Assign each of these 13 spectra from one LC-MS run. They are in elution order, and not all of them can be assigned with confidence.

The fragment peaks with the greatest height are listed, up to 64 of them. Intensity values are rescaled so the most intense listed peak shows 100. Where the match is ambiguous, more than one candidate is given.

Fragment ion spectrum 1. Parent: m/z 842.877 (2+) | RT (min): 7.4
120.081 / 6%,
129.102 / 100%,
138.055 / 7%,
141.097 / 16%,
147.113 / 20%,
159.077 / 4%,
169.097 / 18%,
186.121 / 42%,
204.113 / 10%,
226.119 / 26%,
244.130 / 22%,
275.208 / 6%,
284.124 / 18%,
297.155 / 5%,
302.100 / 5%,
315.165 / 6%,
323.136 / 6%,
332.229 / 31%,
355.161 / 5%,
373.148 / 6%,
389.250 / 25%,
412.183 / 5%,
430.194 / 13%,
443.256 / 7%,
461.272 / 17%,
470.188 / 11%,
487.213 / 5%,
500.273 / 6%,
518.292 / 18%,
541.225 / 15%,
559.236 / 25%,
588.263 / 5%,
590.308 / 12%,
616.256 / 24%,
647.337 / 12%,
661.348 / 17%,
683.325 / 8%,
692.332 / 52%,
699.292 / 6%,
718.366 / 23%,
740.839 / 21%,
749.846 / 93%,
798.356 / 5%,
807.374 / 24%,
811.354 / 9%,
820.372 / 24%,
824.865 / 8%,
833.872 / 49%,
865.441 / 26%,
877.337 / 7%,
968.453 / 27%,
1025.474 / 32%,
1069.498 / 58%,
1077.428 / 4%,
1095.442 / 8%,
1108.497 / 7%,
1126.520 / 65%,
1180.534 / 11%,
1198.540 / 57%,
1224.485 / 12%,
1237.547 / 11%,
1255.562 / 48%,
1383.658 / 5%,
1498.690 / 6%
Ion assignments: 147.113 is y1 +K, 275.208 is y2 +K, 332.229 is y3 +G, 461.272 is y4 +E, 647.337 is y5 +E(+57.02), 865.441 is y7 +FA, 1025.474 is y8 +C(+57.02), 1126.520 is y9 +T, 1255.562 is y10 +E, 1383.658 is y11 +K, 692.332 is y11^2, 1498.690 is y12 +D, 749.846 is y12^2, 302.100 is b3 +ADD, 430.194 is b4 +K, 559.236 is b5 +E, 1224.485 is b10, 129.102 is y1-H2O, 1237.547 is y10-H2O, 683.325 is y11-H2O^2, 740.839 is y12-H2O^2, 798.356 is y13-H2O^2, 412.183 is b4-H2O, 541.225 is b5-H2O, 159.077 is a2, 833.872 is precursor-H2O^2, 244.130 is int. DK, 297.155 is int. EGK-H2O, 315.165 is int. EGK, 120.081 is immonium F
Suggested sequence: ADDKETC(+57.02)FAE(+57.02)EGKK
Certainty: very low, 35%
Alternative assignments: ADDK(+57.02)ETC(+57.02)FAEEGKK - very low, 10%; ADDKE(+57.02)TC(+57.02)FAEEGKK - very low, 5%
The doubt is over which residue is modified.

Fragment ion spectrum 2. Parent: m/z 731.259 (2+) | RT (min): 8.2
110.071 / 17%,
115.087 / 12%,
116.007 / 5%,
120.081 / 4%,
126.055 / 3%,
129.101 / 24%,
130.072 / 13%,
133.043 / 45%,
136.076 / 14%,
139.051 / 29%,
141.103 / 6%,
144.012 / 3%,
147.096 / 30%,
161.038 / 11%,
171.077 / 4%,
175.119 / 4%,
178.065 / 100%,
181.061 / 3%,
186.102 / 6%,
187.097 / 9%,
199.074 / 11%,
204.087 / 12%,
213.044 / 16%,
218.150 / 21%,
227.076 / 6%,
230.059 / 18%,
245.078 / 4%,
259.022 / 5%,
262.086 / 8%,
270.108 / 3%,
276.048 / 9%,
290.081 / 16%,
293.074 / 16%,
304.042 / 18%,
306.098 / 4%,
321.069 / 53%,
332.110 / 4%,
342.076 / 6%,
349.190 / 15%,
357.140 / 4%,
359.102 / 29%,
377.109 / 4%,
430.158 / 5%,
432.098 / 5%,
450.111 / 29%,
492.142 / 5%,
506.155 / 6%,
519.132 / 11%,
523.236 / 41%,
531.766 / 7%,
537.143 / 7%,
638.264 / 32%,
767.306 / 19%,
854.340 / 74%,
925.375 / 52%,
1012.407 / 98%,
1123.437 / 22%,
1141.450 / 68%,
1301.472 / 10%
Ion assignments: 218.150 is y2 +AK, 349.190 is y3 +M, 523.236 is y4 +C(+71.04), 638.264 is y5 +D, 767.306 is y6 +E, 854.340 is y7 +S, 925.375 is y8 +A, 1012.407 is y9 +S, 1141.450 is y10 +E, 1301.472 is y11 +C(+57.02), 321.069 is b2 +C(+57.02)C(+57.02), 450.111 is b3 +E, 537.143 is b4 +S, 129.101 is y1-H2O, 1123.437 is y10-H2O, 432.098 is b3-H2O, 519.132 is b4-H2O, 133.043 is a1, 293.074 is a2, 245.078 is int. ED, 262.086 is int. C(+57.02)E-CO, 290.081 is int. C(+57.02)E, 332.110 is int. SED, 359.102 is int. C(+57.02)ES-H2O, 377.109 is int. C(+57.02)ES, 506.155 is int. SEDC(+71.04)
Suggested sequence: C(+57.02)C(+57.02)ESASEDC(+71.04)MAK
Certainty: high, 90%
Share of listed intensity explained: 64%
Bonds covered: 10 of 11

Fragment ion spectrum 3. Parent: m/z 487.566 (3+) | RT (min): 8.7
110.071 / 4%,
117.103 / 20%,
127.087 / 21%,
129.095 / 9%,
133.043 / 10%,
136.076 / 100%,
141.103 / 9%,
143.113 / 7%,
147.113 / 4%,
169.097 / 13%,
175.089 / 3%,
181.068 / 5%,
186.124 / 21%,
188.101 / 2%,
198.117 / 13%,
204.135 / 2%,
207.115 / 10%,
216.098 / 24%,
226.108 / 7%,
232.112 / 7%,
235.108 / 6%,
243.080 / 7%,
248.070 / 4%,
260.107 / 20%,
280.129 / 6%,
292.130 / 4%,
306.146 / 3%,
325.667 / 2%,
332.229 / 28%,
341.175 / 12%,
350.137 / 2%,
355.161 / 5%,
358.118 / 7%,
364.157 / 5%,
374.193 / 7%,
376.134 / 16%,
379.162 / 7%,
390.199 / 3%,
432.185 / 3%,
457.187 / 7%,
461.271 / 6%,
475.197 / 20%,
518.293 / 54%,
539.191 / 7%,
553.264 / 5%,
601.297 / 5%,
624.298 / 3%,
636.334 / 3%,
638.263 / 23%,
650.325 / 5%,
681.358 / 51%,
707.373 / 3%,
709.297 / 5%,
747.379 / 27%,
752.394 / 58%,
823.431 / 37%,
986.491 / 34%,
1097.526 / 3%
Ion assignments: 204.135 is y1 +K(+57.02), 332.229 is y2 +K, 461.271 is y3 +E, 518.293 is y4 +G, 681.358 is y5 +Y, 752.394 is y6 +A, 823.431 is y7 +A, 986.491 is y8 +Y, 601.297 is y10^2 +SQ, 260.107 is b2 +VC(+57.02), 475.197 is b4 +SQ, 638.263 is b5 +Y, 709.297 is b6 +A, 186.124 is y1-H2O, 1097.526 is y9-NH3, 457.187 is b4-H2O, 232.112 is a2, 188.101 is int. SQ-CO, 216.098 is int. SQ, 235.108 is int. YA, 248.070 is int. C(+57.02)S, 292.130 is int. QY, 306.146 is int. YAA, 350.137 is int. YGE, 379.162 is int. SQY, 539.191 is int. C(+57.02)SQY, 133.043 is immonium C(cam), 136.076 is immonium Y
Suggested sequence: VC(+57.02)SQYAAYGEKK(+57.02)
Certainty: low, 45%
Alternative assignments: VC(+57.02)SQYAAYGEK(+57.02)K - very low, 30%
The doubt is over which residue is modified.

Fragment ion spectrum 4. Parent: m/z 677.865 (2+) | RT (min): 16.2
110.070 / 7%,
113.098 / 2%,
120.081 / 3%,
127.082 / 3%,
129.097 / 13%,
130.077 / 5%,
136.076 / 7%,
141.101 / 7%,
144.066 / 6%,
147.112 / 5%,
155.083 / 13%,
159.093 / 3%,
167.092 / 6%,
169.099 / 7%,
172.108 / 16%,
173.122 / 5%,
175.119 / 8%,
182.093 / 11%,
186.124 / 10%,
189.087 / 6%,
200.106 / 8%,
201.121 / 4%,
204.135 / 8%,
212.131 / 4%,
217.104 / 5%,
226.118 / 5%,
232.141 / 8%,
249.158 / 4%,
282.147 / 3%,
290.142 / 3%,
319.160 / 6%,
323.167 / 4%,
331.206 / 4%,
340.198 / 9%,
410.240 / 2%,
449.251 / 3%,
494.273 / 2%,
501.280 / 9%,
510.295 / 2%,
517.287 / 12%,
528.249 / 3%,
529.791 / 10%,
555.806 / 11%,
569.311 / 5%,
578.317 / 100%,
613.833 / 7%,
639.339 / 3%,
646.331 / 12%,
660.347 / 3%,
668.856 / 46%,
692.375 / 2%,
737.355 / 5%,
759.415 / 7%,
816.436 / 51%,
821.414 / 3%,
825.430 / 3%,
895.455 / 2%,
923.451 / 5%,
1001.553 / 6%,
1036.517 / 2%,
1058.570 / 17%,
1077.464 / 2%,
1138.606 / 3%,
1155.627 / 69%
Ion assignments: 175.119 is y1 +R, 232.141 is y2 +G, 331.206 is y3 +V, 517.287 is y4 +W, 646.331 is y5 +E, 759.415 is y6 +L, 816.436 is y7 +G, 1001.553 is y8 +K(+57.02), 501.280 is y8^2, 1058.570 is y9 +G, 529.791 is y9^2, 1155.627 is y10 +P, 578.317 is y10^2, 613.833 is y11^2 +A, 1138.606 is y10-NH3, 569.311 is y10-H2O^2, 182.093 is b2-H2O, 692.375 is b7-NH3, 821.414 is b8-NH3, 172.108 is a2, 668.856 is precursor-H2O^2, 141.101 is int. AP-CO, 155.083 is int. PG, 169.099 is int. AP, 226.118 is int. APG, 340.198 is int. PGK(+57.02), 159.093 is immonium W
Suggested sequence: QAPGK(+57.02)GLEWVGR
Certainty: high, 90%
Share of listed intensity explained: 72%
Bonds covered: 11 of 11

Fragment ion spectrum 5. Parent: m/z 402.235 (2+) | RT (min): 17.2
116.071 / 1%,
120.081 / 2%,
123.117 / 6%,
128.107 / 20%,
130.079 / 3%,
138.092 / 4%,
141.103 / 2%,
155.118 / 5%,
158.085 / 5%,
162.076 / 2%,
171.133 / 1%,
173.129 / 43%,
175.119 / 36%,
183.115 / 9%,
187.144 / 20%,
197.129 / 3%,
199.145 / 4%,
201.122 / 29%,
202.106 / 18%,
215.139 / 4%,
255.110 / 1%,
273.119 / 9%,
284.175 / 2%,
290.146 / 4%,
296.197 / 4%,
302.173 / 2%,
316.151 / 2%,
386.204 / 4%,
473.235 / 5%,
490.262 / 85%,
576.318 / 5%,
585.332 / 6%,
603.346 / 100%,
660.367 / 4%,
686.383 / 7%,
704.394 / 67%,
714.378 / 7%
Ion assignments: nothing assigned
Suggested sequence: unidentified

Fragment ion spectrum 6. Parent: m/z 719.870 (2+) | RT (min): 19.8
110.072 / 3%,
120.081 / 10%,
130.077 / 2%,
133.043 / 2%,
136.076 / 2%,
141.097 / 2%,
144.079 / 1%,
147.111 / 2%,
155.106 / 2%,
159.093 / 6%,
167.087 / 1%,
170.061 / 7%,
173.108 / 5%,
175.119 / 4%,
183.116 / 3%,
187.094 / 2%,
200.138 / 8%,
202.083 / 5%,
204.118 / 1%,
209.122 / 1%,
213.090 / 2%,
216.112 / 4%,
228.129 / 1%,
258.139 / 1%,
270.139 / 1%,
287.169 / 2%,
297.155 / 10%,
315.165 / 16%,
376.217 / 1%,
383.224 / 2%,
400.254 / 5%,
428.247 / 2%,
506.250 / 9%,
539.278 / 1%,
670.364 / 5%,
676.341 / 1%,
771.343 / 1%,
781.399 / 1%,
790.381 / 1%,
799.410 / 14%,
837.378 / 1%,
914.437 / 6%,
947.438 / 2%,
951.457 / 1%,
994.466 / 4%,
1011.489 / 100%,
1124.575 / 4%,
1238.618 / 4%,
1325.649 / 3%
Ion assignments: 175.119 is y1 +R, 670.364 is y4 +YFK(+57.02), 799.410 is y5 +E, 914.437 is y6 +D, 1011.489 is y7 +P, 506.250 is y7^2, 1124.575 is y8 +I, 1238.618 is y9 +N, 1325.649 is y10 +S, 315.165 is b3 +ISN, 428.247 is b4 +I, 781.399 is y5-H2O, 994.466 is y7-NH3, 297.155 is b3-H2O, 287.169 is a3, 400.254 is a4, 202.083 is int. SN, 837.378 is int. PDEYFK(+57.02), 120.081 is immonium F, 136.076 is immonium Y
Suggested sequence: ISNIPDEYFK(+57.02)R
Certainty: moderate, 70%

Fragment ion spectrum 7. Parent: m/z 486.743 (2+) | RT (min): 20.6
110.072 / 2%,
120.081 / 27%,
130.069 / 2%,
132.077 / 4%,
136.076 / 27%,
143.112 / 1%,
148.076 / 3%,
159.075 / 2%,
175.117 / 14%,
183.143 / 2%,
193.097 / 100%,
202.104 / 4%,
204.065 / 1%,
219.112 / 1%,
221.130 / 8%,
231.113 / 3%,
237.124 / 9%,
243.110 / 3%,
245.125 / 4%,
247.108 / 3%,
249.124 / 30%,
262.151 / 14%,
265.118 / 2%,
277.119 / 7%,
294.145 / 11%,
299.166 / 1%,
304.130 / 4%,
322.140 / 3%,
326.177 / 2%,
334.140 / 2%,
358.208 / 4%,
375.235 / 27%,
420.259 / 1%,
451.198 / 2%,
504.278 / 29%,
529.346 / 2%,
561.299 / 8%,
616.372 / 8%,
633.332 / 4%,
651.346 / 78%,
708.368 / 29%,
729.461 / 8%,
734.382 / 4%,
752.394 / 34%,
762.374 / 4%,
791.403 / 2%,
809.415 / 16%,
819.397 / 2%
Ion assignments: 175.117 is y1 +R, 262.151 is y2 +S, 375.235 is y3 +L, 504.278 is y4 +E, 651.346 is y5 +F, 326.177 is y5^2, 752.394 is y6 +T, 322.140 is b2 +(+57.02)-YT, 245.125 is y2-NH3, 358.208 is y3-NH3, 633.332 is y5-H2O, 734.382 is y6-H2O, 304.130 is b2-H2O, 451.198 is b3-H2O, 193.097 is a1, 294.145 is a2, 221.130 is int. TF-CO, 231.113 is int. TF-H2O, 249.124 is int. TF, 277.119 is int. FE, 120.081 is immonium F, 136.076 is immonium Y
Suggested sequence: (+57.02)-YTFELSR
Certainty: moderate, 75%

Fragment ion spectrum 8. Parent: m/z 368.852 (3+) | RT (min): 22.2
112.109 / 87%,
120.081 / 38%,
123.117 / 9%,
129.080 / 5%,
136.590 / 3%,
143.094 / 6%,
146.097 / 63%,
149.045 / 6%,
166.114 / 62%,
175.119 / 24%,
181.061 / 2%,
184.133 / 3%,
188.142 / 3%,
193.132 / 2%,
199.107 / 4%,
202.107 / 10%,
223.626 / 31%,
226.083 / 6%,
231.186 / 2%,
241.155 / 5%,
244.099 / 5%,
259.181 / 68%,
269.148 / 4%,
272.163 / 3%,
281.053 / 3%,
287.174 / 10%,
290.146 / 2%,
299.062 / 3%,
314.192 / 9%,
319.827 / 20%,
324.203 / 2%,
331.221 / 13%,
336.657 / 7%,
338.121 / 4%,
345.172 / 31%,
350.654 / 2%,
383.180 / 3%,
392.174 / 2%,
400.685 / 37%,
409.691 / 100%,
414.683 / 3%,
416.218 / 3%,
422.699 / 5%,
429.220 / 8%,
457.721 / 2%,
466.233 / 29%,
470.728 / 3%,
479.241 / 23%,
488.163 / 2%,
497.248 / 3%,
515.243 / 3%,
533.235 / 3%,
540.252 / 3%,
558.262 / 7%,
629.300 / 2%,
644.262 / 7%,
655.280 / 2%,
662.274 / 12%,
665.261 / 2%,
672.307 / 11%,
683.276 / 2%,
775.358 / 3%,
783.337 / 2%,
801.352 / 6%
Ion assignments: 175.119 is y1 +R, 331.221 is y2 +R, 166.114 is y2^2, 223.626 is y3^2 +D, 345.172 is y5^2 +NE, 409.691 is y6^2 +E, 466.233 is y7^2 +L, 287.174 is b2 +(+26.02)-FL, 416.218 is b3 +E, 314.192 is y2-NH3, 429.220 is y3-NH3, 558.262 is y4-NH3, 672.307 is y5-NH3, 336.657 is y5-NH3^2, 801.352 is y6-NH3, 400.685 is y6-H2O^2, 457.721 is y7-NH3^2, 146.097 is a1, 259.181 is a2, 488.163 is int. ENED, 120.081 is immonium F
Suggested sequence: (+26.02)-FLENEDRR
Certainty: high, 90%
Share of listed intensity explained: 66%
Bonds covered: 6 of 7

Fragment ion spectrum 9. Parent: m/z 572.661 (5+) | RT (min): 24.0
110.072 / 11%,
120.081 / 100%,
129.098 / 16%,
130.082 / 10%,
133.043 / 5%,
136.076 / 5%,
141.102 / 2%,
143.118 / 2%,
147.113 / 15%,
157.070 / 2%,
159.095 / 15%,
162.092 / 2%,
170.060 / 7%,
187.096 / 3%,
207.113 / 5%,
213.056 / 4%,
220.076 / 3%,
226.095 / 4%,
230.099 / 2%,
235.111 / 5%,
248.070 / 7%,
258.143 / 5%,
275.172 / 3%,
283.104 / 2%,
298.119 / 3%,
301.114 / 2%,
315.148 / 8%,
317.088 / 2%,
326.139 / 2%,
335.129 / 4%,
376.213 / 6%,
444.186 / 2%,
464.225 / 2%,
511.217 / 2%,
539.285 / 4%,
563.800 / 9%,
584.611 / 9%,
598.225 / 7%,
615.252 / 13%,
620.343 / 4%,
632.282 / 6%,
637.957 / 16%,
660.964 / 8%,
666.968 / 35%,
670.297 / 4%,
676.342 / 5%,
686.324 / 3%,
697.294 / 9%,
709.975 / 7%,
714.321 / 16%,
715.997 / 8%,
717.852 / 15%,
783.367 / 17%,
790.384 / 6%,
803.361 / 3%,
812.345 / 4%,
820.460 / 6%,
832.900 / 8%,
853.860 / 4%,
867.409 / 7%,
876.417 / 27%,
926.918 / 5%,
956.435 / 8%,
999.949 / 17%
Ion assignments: 147.113 is y1 +K, 275.172 is y2 +Q, 539.285 is y4 +YT, 676.342 is y5 +H, 790.384 is y6 +N, 464.225 is y7^2 +H, 717.852 is y11^2, 783.367 is y12^2 +M, 832.900 is y13^2 +V, 876.417 is y14^2 +S, 584.611 is y14^3, 956.435 is y15^2 +C(+57.02), 637.957 is y15^3, 999.949 is y16^2 +S, 666.968 is y16^3, 715.997 is y17^3 +F, 315.148 is b2 +WQ, 444.186 is b3 +E, 615.252 is b5 +GN, 714.321 is b6 +V, 258.143 is y2-NH3, 867.409 is y14-H2O^2, 298.119 is b2-NH3, 598.225 is b5-NH3, 697.294 is b6-NH3, 686.324 is a6, 220.076 is int. SC(+57.02)-CO, 248.070 is int. SC(+57.02), 283.104 is int. EGN-H2O, 301.114 is int. EGN, 110.072 is immonium H, 120.081 is immonium F, 133.043 is immonium C(cam), 136.076 is immonium Y
Suggested sequence: WQEGNVFSC(+57.02)SVMH(+57.02)EALHNHYTQK
Certainty: low, 50%
Alternative assignments: WQEGNVFSC(+57.02)SVMHE(+57.02)ALHNHYTQK - very low, 15%; WQEGNVFSC(+57.02)SVMHEALH(+57.02)NHYTQK - very low, 5%
The doubt is over which residue is modified.

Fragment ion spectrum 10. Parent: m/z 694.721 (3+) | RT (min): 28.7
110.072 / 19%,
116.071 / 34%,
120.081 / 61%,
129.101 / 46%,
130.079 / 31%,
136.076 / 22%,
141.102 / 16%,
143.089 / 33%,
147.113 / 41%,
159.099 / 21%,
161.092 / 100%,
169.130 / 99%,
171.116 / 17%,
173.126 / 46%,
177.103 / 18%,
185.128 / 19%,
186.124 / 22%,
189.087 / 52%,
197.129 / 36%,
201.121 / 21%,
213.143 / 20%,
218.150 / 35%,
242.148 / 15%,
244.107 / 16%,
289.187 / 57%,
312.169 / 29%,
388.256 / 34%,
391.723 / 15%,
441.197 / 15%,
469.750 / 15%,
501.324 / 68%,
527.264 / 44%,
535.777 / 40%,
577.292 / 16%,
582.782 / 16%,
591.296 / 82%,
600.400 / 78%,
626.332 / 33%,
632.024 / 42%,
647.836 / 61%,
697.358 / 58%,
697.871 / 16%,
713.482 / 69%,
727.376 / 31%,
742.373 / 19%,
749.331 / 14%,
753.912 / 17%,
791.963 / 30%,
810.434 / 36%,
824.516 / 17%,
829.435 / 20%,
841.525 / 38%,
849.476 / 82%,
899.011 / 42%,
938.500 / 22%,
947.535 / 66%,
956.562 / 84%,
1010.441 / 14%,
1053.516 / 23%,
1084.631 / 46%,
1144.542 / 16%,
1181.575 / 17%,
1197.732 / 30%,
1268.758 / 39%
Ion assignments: 147.113 is y1 +K, 218.150 is y2 +A, 289.187 is y3 +A, 388.256 is y4 +V, 1084.631 is y10, 1197.732 is y11 +L, 1268.758 is y12 +A, 791.963 is y14^2 +EK(+57.02), 849.476 is y15^2 +D, 899.011 is y16^2 +V, 947.535 is y17^2 +P, 632.024 is y17^3, 189.087 is b2 +TS, 129.101 is y1-H2O, 201.121 is y2-NH3, 161.092 is a2, 242.148 is int. VAA, 441.197 is int. PVDE
Suggested sequence: TSPVDEK(+57.02)ALQDQLVLVAAK
Certainty: low, 55%
Alternative assignments: TSPVDE(+57.02)KALQDQLVLVAAK - very low, 15%
The doubt is over which residue is modified.

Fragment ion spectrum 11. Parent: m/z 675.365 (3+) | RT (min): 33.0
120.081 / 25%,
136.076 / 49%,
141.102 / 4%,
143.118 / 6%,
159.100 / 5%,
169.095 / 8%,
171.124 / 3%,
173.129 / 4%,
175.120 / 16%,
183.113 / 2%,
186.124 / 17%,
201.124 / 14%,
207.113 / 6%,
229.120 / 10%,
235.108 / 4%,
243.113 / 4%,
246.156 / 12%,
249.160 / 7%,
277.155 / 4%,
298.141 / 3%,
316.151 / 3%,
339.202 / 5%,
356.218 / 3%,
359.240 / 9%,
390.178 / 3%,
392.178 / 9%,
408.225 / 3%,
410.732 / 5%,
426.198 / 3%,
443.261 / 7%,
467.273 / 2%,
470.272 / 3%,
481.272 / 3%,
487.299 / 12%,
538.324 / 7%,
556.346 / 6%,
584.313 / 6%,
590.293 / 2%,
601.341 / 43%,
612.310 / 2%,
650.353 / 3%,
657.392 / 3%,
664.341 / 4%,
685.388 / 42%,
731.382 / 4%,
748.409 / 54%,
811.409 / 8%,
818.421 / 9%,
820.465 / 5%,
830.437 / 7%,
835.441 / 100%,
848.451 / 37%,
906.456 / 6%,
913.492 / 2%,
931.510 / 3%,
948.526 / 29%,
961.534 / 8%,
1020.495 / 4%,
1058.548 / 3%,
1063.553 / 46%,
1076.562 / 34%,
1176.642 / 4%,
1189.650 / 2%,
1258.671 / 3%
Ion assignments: 175.120 is y1 +R, 246.156 is y2 +A, 359.240 is y3 +I, 487.299 is y4 +Q, 601.341 is y5 +N, 748.409 is y6 +F, 835.441 is y7 +S, 948.526 is y8 +L, 1063.553 is y9 +D, 1176.642 is y10 +L, 443.261 is b4, 556.346 is b5 +L, 685.388 is b6 +E, 848.451 is b7 +Y, 961.534 is b8 +L, 481.272 is b8^2, 1076.562 is b9 +D, 1189.650 is b10 +L, 470.272 is y4-NH3, 584.313 is y5-NH3, 731.382 is y6-NH3, 818.421 is y7-NH3, 339.202 is b3-NH3, 830.437 is b7-H2O, 1058.548 is b9-H2O, 1258.671 is b11-H2O, 657.392 is a6, 173.129 is int. SL-CO, 183.113 is int. SL-H2O, 201.124 is int. SL, 207.113 is int. SF-CO, 229.120 is int. LD, 235.108 is int. SF, 249.160 is int. YL-CO, 277.155 is int. YL, 298.141 is int. DLS-H2O, 316.151 is int. DLS, 390.178 is int. FNQ, 120.081 is immonium F, 136.076 is immonium Y
Suggested sequence: (+57.02)-GLKSLEYLDLSFNQIAR
Certainty: low, 40%
Alternative assignments: GLK(+57.02)SLEYLDLSFNQIAR - very low, 35%
The doubt is over which residue is modified.

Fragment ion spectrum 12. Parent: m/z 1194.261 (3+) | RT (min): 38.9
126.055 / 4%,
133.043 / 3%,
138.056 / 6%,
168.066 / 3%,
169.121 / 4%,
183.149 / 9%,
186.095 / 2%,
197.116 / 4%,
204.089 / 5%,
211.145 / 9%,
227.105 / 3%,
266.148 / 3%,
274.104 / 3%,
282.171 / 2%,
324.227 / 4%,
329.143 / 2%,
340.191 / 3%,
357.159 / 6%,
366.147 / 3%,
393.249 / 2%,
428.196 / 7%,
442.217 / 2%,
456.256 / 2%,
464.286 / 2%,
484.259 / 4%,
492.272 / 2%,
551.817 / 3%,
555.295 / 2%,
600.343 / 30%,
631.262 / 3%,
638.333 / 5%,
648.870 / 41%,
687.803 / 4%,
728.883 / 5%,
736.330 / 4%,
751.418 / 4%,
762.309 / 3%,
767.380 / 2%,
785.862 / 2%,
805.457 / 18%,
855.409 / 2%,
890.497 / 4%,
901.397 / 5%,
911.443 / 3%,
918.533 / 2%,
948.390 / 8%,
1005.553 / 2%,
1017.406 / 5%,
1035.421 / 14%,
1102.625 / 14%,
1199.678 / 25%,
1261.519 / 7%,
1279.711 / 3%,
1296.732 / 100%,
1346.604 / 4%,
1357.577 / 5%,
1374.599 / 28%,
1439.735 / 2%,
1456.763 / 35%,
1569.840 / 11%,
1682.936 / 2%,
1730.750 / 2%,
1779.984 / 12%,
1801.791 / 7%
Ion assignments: 805.457 is y7, 918.533 is y8 +I, 1102.625 is y10 +PS, 551.817 is y10^2, 1199.678 is y11 +P, 600.343 is y11^2, 1296.732 is y12 +P, 648.870 is y12^2, 1456.763 is y13 +C(+57.02), 728.883 is y13^2, 1569.840 is y14 +I, 1682.936 is y15 +I, 1779.984 is y16 +P, 890.497 is y16^2, 762.309 is b6, 948.390 is b7 +W, 1035.421 is b8 +S, 1261.519 is b10 +PE, 631.262 is b10^2, 1374.599 is b11 +L, 687.803 is b11^2, 736.330 is b12^2 +P, 785.862 is b13^2 +V, 1730.750 is b14 +C(+57.02), 1801.791 is b15 +A, 901.397 is b15^2, 1279.711 is y12-NH3, 1439.735 is y13-NH3, 1017.406 is b8-H2O, 1357.577 is b11-NH3, 133.043 is a1, 1346.604 is a11, 183.149 is int. LP-CO, 211.145 is int. LP, 324.227 is int. PII, 357.159 is int. PVC(+57.02), 428.196 is int. PVC(+57.02)A, 484.259 is int. PIIC(+57.02), 638.333 is int. PVC(+57.02)API
Suggested sequence: C(+57.02)TEEGK(+57.02)WSPELPVC(+57.02)APIIC(+57.02)PPPSIPTFATLR
Certainty: low, 45%
Alternative assignments: C(+57.02)TE(+57.02)EGKWSPELPVC(+57.02)APIIC(+57.02)PPPSIPTFATLR - very low, 10%; C(+57.02)TEE(+57.02)GKWSPELPVC(+57.02)APIIC(+57.02)PPPSIPTFATLR - very low, 10%
The doubt is over which residue is modified.

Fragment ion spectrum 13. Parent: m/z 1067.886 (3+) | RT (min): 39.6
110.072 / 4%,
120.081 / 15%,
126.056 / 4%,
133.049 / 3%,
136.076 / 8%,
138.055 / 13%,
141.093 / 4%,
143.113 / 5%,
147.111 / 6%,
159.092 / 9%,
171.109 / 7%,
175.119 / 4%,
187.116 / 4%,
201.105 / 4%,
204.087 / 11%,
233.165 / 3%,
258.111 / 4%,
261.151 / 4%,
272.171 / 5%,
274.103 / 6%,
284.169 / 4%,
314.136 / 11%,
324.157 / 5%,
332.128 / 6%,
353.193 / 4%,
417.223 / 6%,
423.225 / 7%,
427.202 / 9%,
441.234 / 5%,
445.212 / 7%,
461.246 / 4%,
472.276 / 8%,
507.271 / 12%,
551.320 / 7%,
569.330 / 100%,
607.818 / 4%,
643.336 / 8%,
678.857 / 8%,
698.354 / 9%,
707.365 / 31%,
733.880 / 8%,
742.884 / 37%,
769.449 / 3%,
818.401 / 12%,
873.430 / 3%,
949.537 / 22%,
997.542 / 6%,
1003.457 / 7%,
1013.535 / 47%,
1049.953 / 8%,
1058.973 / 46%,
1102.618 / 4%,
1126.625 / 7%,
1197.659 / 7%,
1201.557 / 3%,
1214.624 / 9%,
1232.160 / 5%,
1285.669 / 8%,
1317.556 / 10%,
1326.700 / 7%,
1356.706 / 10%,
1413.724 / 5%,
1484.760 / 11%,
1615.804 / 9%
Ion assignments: 147.111 is y1 +K, 472.276 is y4 +PEV, 569.330 is y5 +P, 769.449 is y7 +SI, 1013.535 is y9 +PM(+15.99), 507.271 is y9^2, 1126.625 is y10 +I, 1197.659 is y11 +A, 1326.700 is y12 +E, 1214.624 is b11, 607.818 is b11^2, 1285.669 is b12 +A, 643.336 is b12^2, 1356.706 is b13 +A, 678.857 is b13^2, 1413.724 is b14 +G, 707.365 is b14^2, 1484.760 is b15 +A, 742.884 is b15^2, 1615.804 is b16 +M, 551.320 is y5-H2O, 949.537 is y9-CH4SO, 698.354 is b14-H2O^2, 733.880 is b15-H2O^2, 873.430 is b17-NH3^2, 324.157 is int. PPE, 332.128 is int. PM(+15.99)S, 423.225 is int. PPEV, 445.212 is int. IPM(+15.99)S, 120.081 is immonium F
Suggested sequence: AVLTIDEK(+57.02)GTEAAGAMFLEAIPM(+15.99)SIPPEVK
Certainty: very low, 20%
Alternative assignments: AVLTIDE(+57.02)KGTEAAGAMFLEAIPM(+15.99)SIPPEVK - very low, 5%; AVLTIDEKGTE(+57.02)AAGAMFLEAIPM(+15.99)SIPPEVK - very low, 5%
The doubt is over which residue is modified.

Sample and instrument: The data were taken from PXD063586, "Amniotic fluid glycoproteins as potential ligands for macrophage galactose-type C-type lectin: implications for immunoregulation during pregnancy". Origin (species): Homo sapiens. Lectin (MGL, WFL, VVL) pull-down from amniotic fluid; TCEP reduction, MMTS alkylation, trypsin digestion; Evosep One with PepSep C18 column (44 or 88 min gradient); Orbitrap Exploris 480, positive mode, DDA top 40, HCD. Recorded for this sample: material: amniotic fluid. enzyme=trypsin. Instrument of acquisition: Orbitrap Exploris 480.